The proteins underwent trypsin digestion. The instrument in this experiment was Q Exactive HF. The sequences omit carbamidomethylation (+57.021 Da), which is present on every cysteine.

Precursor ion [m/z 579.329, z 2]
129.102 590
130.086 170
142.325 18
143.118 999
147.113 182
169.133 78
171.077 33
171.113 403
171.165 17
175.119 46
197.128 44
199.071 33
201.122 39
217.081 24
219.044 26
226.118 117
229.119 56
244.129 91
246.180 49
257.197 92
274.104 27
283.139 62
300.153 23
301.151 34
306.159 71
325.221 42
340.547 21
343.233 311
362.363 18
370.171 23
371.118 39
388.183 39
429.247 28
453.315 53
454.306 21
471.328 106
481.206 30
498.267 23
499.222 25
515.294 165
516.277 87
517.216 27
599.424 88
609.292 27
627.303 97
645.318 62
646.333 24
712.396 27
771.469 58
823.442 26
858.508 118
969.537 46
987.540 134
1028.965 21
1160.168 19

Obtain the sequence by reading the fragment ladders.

Since the precursor at m/z 579.329 has charge 2+, its neutral mass is 1156.643 Da.

y series | from C-terminus | start H2O + H+ (19.018):
y1 147.113: +128.095 = K
y2 246.180: +99.067 = V
y3 343.233: +97.053 = P
y4 471.328: +128.095 = K
y5 599.424: +128.096 = K
y7 771.469: +172.045 = tentatively D + G, order unknown
y8 858.508: +87.039 = S
y9 987.540: +129.032 = E
Delta (MH+ - last y): 170.11 = tentatively A + V, or G + L/I, order unknown

Beginning at a proton (1.007), read the b ions from the N-terminus:
b2 171.113: +170.106 = tentatively A + V, or G + L/I, order unknown
b3 300.153: +129.040 = E

Putting the steps together: <170.106>ES<172.045>KKPVK. This is not a full sequence.

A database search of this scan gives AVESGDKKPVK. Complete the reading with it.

170.106: AV, 170.106 by calculation
172.045: GD, 172.048 by calculation
Whole peptide: calculated 1156.645 Da, measured 1156.643.

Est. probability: 99%
Peak annotations:
- y1-18, 129.102
- y1-17, 130.086
- a2, 143.118
- y1, 147.113
- internal PV-28, 169.133
- b2, 171.113
- internal PV, 197.128
- internal ES-18, 199.071
- internal VE-28, 201.122
- internal ES, 217.081
- internal VE, 229.119
- internal DK, 244.129
- y2, 246.180
- internal KK, 257.197
- internal ESG, 274.104
- b3, 300.153
- internal GDK, 301.151
- y3-18, 325.221
- y3, 343.233
- internal SGDK, 388.183
- internal GDKK, 429.247
- y4-18, 453.315
- y4-17, 454.306
- y4, 471.328
- y5, 599.424
- y7, 771.469
- y8, 858.508
- y9-18, 969.537
- y9, 987.540